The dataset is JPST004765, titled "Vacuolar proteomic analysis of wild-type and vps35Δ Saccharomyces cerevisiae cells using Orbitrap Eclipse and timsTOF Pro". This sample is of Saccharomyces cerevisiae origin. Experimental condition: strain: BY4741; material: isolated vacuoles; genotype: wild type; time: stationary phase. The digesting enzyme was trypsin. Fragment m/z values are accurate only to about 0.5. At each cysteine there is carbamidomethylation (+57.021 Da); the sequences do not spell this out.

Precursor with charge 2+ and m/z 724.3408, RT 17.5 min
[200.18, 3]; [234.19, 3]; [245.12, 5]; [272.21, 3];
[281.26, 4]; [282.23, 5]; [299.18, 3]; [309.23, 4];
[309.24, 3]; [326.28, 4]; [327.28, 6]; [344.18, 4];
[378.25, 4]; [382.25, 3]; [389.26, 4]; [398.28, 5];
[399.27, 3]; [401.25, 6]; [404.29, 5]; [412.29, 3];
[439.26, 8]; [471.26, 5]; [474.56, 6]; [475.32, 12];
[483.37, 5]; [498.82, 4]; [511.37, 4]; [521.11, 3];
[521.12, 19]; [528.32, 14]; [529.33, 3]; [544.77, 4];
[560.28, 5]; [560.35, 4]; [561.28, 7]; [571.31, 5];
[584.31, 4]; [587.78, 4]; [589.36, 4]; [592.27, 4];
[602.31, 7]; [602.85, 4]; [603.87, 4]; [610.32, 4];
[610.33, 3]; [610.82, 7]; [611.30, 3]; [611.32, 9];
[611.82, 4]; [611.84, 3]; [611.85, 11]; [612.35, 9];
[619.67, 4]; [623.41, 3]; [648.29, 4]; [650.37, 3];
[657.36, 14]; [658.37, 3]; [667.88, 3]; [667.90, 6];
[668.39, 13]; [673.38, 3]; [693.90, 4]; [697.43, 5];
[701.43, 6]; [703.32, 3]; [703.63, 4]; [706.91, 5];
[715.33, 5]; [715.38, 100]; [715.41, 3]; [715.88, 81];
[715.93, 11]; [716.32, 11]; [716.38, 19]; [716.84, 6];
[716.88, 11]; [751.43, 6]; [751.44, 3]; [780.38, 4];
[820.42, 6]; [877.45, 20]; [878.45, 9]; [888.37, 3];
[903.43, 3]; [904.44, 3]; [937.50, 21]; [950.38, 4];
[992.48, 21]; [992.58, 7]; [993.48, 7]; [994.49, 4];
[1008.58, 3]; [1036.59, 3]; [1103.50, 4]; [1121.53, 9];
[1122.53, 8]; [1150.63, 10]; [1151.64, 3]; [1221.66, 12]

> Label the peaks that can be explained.
234.19: y2, 528.32: y4, 657.36: y5, 820.42: y6, 877.45: y7, 992.48: y8, 1121.53: y9, 327.28: b3, 571.31: b5, 1103.50: y9-H2O, 309.23: b3-H2O, 610.32: b6-H2O, 611.32: b6-NH3, 903.43: b8-NH3, 200.18: a2, 299.18: a3, 715.38: precursor-H2O++, 529.33: y4 13C, 658.37: y5 13C, 878.45: y7 13C

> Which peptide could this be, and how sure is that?
QVVEDGYEFFSK
Chance of being right: 99%